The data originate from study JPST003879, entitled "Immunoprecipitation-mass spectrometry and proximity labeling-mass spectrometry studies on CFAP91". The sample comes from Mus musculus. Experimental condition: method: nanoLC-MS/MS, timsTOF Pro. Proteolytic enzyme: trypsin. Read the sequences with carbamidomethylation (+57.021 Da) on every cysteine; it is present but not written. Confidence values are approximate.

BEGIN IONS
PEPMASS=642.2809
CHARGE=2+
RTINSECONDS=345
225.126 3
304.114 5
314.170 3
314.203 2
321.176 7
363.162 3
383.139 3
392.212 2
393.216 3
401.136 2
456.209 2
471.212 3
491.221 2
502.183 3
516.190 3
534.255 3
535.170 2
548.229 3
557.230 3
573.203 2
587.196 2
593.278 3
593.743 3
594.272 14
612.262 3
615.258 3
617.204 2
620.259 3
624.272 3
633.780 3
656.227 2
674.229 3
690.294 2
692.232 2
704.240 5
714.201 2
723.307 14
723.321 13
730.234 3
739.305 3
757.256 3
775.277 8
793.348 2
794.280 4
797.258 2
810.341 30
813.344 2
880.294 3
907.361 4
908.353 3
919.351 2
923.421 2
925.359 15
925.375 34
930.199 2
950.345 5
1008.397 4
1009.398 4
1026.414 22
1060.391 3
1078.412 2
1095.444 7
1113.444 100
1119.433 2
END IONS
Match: AVSTDSESDASSK - 99%
Mods: none
Chemical formula: C49H82N14O26
Mass error: -4.1 ppm
From protein: Cylicin-1 (Cylc1, A0A1B0GR13)
Residues: 419-431
Residues the ladder does not order: A1-V2, S8-D9, S11-K13
Peak identities: int STD (304.11) | y3 (321.18) | y4 (392.21) | b5-H2O (456.21) | y11-H2O++ (548.23) | y11++ (557.23) | y6 (594.27) | precursor-NH3++ (633.78) | b7 (690.29) | y7 (723.32) | y8 (810.34) | y9-H2O (907.36) | y9-NH3 (908.35) | y9 (925.38) | y10-H2O (1008.40) | y10-NH3 (1009.40) | y10 (1026.41) | y11-H2O (1095.44) | y11 (1113.44) | b12-H2O (1119.43)